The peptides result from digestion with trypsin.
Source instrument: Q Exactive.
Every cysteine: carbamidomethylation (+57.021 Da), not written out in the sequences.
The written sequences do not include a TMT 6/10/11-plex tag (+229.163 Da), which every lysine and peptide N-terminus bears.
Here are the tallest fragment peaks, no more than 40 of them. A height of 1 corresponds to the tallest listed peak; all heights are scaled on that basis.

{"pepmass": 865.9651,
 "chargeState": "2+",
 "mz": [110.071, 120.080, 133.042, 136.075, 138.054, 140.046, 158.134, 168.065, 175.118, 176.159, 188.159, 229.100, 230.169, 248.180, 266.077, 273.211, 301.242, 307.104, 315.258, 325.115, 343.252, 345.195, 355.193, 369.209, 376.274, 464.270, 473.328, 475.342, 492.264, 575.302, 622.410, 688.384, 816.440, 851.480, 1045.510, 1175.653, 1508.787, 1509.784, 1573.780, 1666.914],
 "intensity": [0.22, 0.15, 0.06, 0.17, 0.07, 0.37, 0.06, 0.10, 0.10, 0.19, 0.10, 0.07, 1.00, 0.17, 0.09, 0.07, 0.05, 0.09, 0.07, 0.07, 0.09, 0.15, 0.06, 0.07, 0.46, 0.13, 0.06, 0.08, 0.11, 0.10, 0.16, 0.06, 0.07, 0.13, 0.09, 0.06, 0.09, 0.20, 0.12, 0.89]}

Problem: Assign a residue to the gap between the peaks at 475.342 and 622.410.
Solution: Here the gap is 147.068, a match for phenylalanine (F) with its residue mass of 147.068.

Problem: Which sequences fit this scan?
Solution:
1. DFM[Oxidation]IQGGDFVK 0.99

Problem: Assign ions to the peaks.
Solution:
Imm-F: 120.080
tag ion: 230.169
b1: 345.195
y1: 376.274
a2: 464.270
y2: 475.342
b2: 492.264
b3-CH4SO: 575.302
y3: 622.410
b4-CH4SO: 688.384
b5-CH4SO: 816.440
y6: 851.480
b8-CH4SO: 1045.510
y9-CH4SO: 1175.653

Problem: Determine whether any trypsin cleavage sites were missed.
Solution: It has none.

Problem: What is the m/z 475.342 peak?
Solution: The annotation at m/z 475.342 is y2, which stands for the last 2 residues (VK), charge 1+.

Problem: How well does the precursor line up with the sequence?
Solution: The computed m/z is 865.9630; the error is therefore +2.4 ppm.